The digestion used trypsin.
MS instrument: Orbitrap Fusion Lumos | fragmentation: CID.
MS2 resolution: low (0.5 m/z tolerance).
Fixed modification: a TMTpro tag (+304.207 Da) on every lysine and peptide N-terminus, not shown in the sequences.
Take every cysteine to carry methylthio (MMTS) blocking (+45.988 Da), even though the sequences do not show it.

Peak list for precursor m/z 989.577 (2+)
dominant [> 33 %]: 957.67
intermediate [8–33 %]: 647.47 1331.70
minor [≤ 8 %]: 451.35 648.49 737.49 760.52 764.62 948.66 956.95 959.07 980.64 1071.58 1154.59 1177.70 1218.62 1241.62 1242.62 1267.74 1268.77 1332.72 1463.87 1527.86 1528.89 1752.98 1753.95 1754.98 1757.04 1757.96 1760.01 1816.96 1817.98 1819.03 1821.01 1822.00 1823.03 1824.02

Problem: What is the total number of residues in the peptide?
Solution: Length: 10 residues.

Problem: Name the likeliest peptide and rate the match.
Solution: KGGCAM(ox)LPVK (0.99)

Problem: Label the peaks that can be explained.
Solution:
y1 451.35
y3 647.47
y3 isotope 648.49
b1 737.49
y4 760.52
b5 1071.58
b6 1218.62
y9 1241.62
y9 isotope 1242.62
b7 1331.70
b7 isotope 1332.72
b9 1527.86
b9 isotope 1528.89

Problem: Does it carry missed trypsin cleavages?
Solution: Cleavage was missed after K1, for a total of 1.

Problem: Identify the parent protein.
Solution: ALK tyrosine kinase receptor (ALK, Q9UM73), residues 1285 to 1294.